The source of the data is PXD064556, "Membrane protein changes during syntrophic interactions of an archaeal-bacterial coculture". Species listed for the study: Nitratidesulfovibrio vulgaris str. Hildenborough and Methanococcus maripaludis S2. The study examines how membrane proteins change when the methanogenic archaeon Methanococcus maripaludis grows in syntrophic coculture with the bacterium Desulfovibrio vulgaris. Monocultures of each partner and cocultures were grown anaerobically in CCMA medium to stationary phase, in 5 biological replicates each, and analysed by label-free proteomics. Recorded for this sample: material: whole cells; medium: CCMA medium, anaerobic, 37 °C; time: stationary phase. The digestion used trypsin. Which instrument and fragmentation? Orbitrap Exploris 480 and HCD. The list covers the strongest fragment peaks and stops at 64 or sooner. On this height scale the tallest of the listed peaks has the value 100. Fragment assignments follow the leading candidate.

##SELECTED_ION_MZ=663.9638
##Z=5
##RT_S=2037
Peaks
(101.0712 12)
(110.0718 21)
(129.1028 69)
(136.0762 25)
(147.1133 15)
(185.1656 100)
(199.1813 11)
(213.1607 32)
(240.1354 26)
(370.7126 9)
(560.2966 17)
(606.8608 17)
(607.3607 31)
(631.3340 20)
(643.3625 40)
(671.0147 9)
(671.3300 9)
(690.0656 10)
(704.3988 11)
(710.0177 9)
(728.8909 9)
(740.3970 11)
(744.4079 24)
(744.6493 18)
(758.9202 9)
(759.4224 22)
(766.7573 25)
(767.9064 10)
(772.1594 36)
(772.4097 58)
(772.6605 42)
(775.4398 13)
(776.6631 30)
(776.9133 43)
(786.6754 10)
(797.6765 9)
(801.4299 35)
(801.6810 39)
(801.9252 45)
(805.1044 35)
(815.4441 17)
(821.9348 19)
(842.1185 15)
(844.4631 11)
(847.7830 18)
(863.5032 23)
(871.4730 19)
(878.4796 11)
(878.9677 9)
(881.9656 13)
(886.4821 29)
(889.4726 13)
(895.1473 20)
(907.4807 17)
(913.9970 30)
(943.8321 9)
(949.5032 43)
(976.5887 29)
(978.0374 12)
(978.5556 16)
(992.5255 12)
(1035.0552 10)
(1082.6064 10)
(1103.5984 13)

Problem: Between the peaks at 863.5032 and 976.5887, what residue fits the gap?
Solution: That is a gap of 113.0855, so it matches leucine or isoleucine (L/I) (residue mass 113.0841).

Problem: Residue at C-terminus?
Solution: Lysine (K).

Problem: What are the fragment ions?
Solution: 147.1133: y_1, 863.5032: y_7, 976.5887: y_8, 606.8608: y_10(2+), 728.8909: y_12(2+), 821.9348: y_13(2+), 878.4796: y_14(2+), 913.9970: y_15(2+), 978.0374: y_16(2+), 690.0656: y_17(3+), 766.7573: y_19(3+), 805.1044: y_20(3+), 847.7830: y_21(3+), 871.4730: y_22(3+), 895.1473: y_23(3+), 949.5032: y_24(3+), 213.1607: b_2, 704.3988: b_6, 775.4398: b_7, 560.2966: b_10(2+), 129.1028: y_1-H2O, 886.4821: b_8-NH3, 772.4097: b_14-NH3(2+), 185.1656: a_2, 101.0712: imm Q, 110.0718: imm H, 136.0762: imm Y

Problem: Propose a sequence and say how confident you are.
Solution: {"LVEKYAAQDTELKALWEDHVLFEKQLAK": "99%"}

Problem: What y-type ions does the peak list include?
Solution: y1, y7, y8, y10, y12, y13, y14, y15, y16, y17, y19, y20, y21, y22, y23 and y24.

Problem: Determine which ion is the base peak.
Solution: m/z 185.1656 corresponds to a_2, i.e. the first 2 residues (LV), charge 1+, minus CO.

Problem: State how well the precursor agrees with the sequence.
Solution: The calculated m/z comes out at 663.9583, for an error of +8.3 ppm.

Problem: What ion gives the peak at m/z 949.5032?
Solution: m/z 949.5032 is labelled y_24(3+), which refers to the last 24 residues (YAAQDTELKALWEDHVLFEKQLAK), charge 3+.